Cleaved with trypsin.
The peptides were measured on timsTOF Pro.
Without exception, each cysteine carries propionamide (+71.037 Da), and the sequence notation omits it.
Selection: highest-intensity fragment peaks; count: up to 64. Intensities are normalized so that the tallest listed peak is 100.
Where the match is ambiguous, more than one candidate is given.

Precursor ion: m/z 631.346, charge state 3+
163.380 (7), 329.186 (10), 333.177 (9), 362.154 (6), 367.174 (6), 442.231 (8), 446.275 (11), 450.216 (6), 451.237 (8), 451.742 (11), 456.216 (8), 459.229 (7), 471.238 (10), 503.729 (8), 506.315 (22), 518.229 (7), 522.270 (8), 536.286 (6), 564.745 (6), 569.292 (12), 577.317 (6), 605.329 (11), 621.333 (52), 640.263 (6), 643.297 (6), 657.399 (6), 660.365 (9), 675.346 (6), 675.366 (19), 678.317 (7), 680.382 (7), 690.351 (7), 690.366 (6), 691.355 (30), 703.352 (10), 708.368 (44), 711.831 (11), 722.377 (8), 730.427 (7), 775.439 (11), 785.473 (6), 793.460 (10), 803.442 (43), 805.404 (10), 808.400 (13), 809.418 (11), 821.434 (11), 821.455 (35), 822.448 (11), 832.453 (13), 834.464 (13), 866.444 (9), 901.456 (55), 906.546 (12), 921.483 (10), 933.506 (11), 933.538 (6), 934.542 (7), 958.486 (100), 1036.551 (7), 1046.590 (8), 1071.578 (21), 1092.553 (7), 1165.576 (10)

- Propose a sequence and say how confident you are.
  HLVGVDSLIGPETQIGEK (confidence 99%)

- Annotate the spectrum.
  958.486: y9, 901.456: y8, 621.333: b6, 708.368: b7, 803.442: b8-H2O, 821.455: b8, 506.315: b5, 1071.578: y10, 675.366: y6, 906.546: a9, 569.292: PETQI internal, 821.434: y16 2+, 329.186: y6-H2O 2+, 793.460: a8, 471.238: y9-NH3 2+, 333.177: y3, 442.231: y8-H2O 2+, 451.237: y8 2+, 934.542: b9, 690.351: b7-H2O, 536.286: y10 2+

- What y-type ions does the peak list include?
  y3, y6, y8, y9, y10 and y16.

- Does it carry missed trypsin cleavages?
  There are none.

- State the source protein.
  Translation initiation factor eIF2B subunit gamma (EIF2B3, Q9NR50), residues 350 to 367.

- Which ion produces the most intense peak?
  That's y9 at m/z 958.486, in other words the last 9 residues (GPETQIGEK), charge 1+.